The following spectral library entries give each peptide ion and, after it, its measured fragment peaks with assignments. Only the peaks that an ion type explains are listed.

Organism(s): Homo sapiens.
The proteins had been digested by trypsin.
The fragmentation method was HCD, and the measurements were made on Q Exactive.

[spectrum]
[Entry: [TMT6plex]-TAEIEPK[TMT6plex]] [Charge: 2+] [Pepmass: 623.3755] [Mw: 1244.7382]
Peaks
pk 473.328 100 y2
pk 230.170 63 cleaved tag
pk 531.297 51 b3
pk 773.424 46 b5
pk 644.382 25 b4
pk 331.218 21 b1
pk 376.276 16 y1
pk 402.255 13 b2
pk 602.371 13 y3
pk 503.303 12 a3
pk 584.360 11 y3-H2O
pk 303.223 10 a1
pk 745.428 9 a5
pk 715.455 9 y4
pk 614.372 7 p-H2O++
pk 915.534 7 y6
pk 616.387 7 a4
pk 844.499 5 y5
pk 374.260 4 a2
pk 826.489 3 y5-H2O
pk 201.087 1 int AE
Assignment confidence: very strong

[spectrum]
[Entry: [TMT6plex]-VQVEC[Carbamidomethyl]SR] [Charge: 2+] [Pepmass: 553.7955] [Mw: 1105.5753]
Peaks
pk 230.170 100 cleaved tag
pk 457.297 68 b2
pk 685.409 48 b4
pk 556.366 42 b3
pk 778.351 39 y6
pk 301.244 36 a1
pk 175.119 35 y1
pk 329.239 31 b1
pk 422.182 30 y3
pk 245.124 18 y2-NH3
pk 528.371 17 a3
pk 158.092 16 y1-NH3
pk 845.439 13 b5
pk 650.292 13 y5
pk 544.790 13 p-H2O++
pk 405.155 11 y3-NH3
pk 760.341 10 y6-H2O
pk 133.043 9 imm C(cam)
pk 228.134 9 int QV
pk 817.447 9 a5
pk 262.151 5 y2
pk 761.328 5 y6-NH3
Assignment confidence: very strong

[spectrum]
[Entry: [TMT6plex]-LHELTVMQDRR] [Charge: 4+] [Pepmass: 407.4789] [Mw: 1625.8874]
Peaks
pk 343.254 100 b1
pk 230.170 98 cleaved tag
pk 175.119 65 y1
pk 480.313 55 b2
pk 315.259 49 a1
pk 173.129 41 int TV-CO
pk 453.234 29 y7++
pk 240.660 27 b2++
pk 166.114 27 y2++
pk 688.321 24 y5-NH3
pk 305.182 23 b3++
pk 428.235 23 y3-H2O
pk 452.319 21 a2
pk 609.356 19 b3
pk 557.279 19 y4-NH3
pk 215.139 18 int LT
pk 509.776 15 y8++
pk 331.220 15 y2
pk 402.711 15 y6++
pk 403.243 14 b5-H2O++
pk 353.177 13 y5++
pk 314.193 11 y2-NH3
pk 197.129 9 int LT-H2O
pk 201.123 8 int TV
Assignment confidence: very strong

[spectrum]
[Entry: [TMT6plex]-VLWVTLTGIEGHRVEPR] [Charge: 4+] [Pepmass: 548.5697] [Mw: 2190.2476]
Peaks
pk 272.172 100 y2
pk 442.323 78 b2
pk 628.402 71 b3
pk 329.238 47 b1
pk 625.834 29 y11++
pk 187.144 27 int TL-CO
pk 230.170 26 cleaved tag
pk 175.119 25 y1
pk 159.092 23 imm W
pk 727.470 21 b4
pk 575.310 21 y10++
pk 600.407 17 a3
pk 301.244 17 a1
pk 732.900 14 y13++
pk 810.507 14 b5-H2O
pk 255.145 13 y2-NH3
pk 425.736 12 y7++
pk 828.515 10 b5
pk 682.375 9 y12++
pk 833.435 7 y7-NH3
pk 215.139 7 int TL
pk 962.485 6 y8-NH3
pk 617.320 6 y11-NH3++
pk 414.328 6 a2
pk 490.255 3 y8++
Assignment confidence: very strong